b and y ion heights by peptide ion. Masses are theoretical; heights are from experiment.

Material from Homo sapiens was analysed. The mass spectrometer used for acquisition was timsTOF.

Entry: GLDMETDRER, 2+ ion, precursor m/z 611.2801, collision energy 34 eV
286.140 100 b3
417.180 23 b4
460.263 22 y3
647.271 24 b6
676.337 36 y5
805.380 32 y6
918.399 28 b8
936.420 10 y7
1047.441 19 b9
1051.447 12 y8

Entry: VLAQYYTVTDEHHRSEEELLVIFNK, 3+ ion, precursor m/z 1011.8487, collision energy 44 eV
408.224 69 y3
412.255 69 b4
521.308 34 y4
575.319 70 b5
733.461 58 y6
839.430 28 b7
938.498 46 b8
998.000 62 y16(2+)
1048.524 66 y17(2+)
1098.058 100 y18(2+)
1230.114 81 y20(2+)
1313.661 86 b22(2+)

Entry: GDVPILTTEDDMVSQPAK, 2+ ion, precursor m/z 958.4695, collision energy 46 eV
218.150 40 y2
272.124 32 b3
315.203 6 y3
369.177 100 b4
443.261 37 y4
482.261 27 b5
530.293 67 y5
595.345 20 b6
629.362 32 y6
696.393 29 b7
760.402 27 y7
797.440 40 b8
875.429 25 y8
926.483 30 b9
990.456 43 y9
1041.510 20 b10
1119.499 9 y10
1220.546 58 y11
1321.594 11 y12
1644.815 31 y15

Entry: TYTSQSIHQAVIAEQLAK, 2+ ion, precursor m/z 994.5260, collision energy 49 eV
265.118 100 b2
331.234 21 y3
459.293 65 y4
581.257 43 b5
588.335 8 y5
659.372 40 y6
668.289 18 b6
772.456 27 y7
871.525 74 y8
918.432 23 b8
1046.490 50 b9
1070.620 35 y10
1207.679 65 y11
1216.596 25 b11
1320.763 16 y12
1329.680 36 b12
1400.717 38 b13

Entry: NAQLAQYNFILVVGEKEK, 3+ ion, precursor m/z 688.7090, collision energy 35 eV
314.146 86 b3
404.250 22 y3
427.230 29 b4
533.293 47 y4
590.314 20 y5
626.326 25 b6
638.369 5 y11(2+)
689.383 100 y6
783.930 44 y13(2+)
788.451 65 y7
789.389 30 b7
819.448 5 y14(2+)
875.991 37 y15(2+)
901.535 78 y8
903.432 39 b8
940.020 40 y16(2+)
1014.619 17 y9
1050.500 42 b9
1275.731 32 y11

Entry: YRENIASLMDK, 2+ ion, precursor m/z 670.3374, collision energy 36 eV
262.140 47 y2
393.180 18 y3
506.264 24 y4
563.257 29 b4
593.296 24 y5
664.333 30 y6
676.341 100 b5
747.378 52 b6
834.410 24 b7
891.460 13 y8
947.495 27 b8
1078.535 38 b9
1193.562 33 b10

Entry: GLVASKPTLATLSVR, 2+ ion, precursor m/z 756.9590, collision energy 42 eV
270.181 53 b3
341.218 100 b4
361.219 91 y3
428.250 58 b5
575.351 71 y5
646.388 29 y6
759.472 65 y7
957.573 56 y9
1085.668 95 y10
1172.700 24 y11
1243.737 45 y12

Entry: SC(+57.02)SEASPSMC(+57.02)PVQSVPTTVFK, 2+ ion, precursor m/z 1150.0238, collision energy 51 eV
335.102 100 b3
535.182 68 b5
622.214 20 b6
692.398 88 y6
806.299 50 b8
878.498 59 y8
937.339 59 b9
1097.370 84 b10

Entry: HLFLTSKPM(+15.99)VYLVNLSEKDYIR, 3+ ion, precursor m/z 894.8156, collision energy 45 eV
251.150 56 b2
398.219 15 b3
412.219 86 y6(2+)
451.266 84 y3
511.303 61 b4
694.388 77 y5
723.894 86 b12(2+)
773.429 100 b13(2+)
823.431 42 y6
827.477 46 b7
910.463 28 y7
930.508 36 b16(2+)
1137.590 48 y9
1143.114 47 y19(2+)
1236.658 45 y10

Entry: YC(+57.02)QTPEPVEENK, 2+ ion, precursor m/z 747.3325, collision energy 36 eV
324.101 100 b2
390.198 77 y3
452.160 69 b3
519.241 53 y4
553.208 83 b4
618.309 34 y5
650.260 43 b5
715.362 75 y6
779.303 37 b6
844.405 25 y7
941.457 59 y8
975.424 40 b8
1042.505 58 y9
1104.467 8 b9
1170.564 50 y10